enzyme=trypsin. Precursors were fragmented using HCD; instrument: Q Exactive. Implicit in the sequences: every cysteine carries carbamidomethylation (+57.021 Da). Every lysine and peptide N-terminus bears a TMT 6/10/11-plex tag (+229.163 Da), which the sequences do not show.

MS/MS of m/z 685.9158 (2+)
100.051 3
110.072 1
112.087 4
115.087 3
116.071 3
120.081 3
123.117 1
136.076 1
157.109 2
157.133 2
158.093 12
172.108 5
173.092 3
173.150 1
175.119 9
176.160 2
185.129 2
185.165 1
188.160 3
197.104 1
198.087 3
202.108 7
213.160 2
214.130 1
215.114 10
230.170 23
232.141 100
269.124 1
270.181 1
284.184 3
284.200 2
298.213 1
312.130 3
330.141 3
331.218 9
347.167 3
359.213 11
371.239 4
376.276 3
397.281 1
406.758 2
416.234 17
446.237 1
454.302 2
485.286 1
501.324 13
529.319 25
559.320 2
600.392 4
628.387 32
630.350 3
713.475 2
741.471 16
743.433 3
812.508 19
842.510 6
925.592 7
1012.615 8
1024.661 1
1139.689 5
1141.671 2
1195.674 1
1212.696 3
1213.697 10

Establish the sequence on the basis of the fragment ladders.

For the precursor at m/z 685.9158 in charge state 2+, the neutral mass is 1369.817 Da.

From the C-terminus, the y series, with water plus one proton (19.018) as its origin:
y1 175.119: +156.101 = R
y2 232.141: +57.022 = G
y3 347.167: +115.026 = D
y4 446.237: +99.070 = V
y5 559.320: +113.083 = L/I
y 842.510: +283.190 = a gap, not read here
y 1012.615: +170.105 = perhaps A + V, or G + L/I (order unknown)
Taking the last y ion from MH+ leaves 358.21 = E with the terminal +229.16

b series, reading in from the N-terminus, initial value a proton (1.007):
b1 359.213: +358.206 = E with the terminal +229.16
b2 416.234: +57.021 = G
b3 529.319: +113.085 = L/I
b4 628.387: +99.068 = V
b5 741.471: +113.084 = L/I
b6 812.508: +71.037 = A
b7 925.592: +113.084 = L/I
b8 1024.661: +99.069 = V
b9 1139.689: +115.028 = D
From the final b ion to the whole peptide (MH+ minus water): 213.12 = perhaps G + R, or N + V (order unknown)

Answer: the peptide is EGIVIALVDGR, with calculated mass 1369.813 Da. Caveat: nothing in these steps tells L from I.

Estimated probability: 0.99
Matched peaks: y1 at 175.119 | y2 at 232.141 | y3 at 347.167 | y4 at 446.237 | y5 at 559.320 | y8 at 842.510 | y10 at 1012.615 | b1 at 359.213 | b2 at 416.234 | b3 at 529.319 | b4 at 628.387 | b5 at 741.471 | b6 at 812.508 | b7 at 925.592 | b8 at 1024.661 | b9 at 1139.689 | y1-H2O at 157.109 | y1-NH3 at 158.093 | y2-H2O at 214.130 | y2-NH3 at 215.114 | y3-NH3 at 330.141 | a1 at 331.218 | a3 at 501.324 | a4 at 600.392 | a5 at 713.475 | int. IA-CO at 157.133 | int. IA at 185.129 | int. IV-CO at 185.165 | int. IV at 213.160 | int. GIV at 270.181 | int. VIA at 284.200 | int. IAL at 298.213 | int. IVIA at 397.281 | imm(R-NH3) at 112.087 | whole tag at 230.170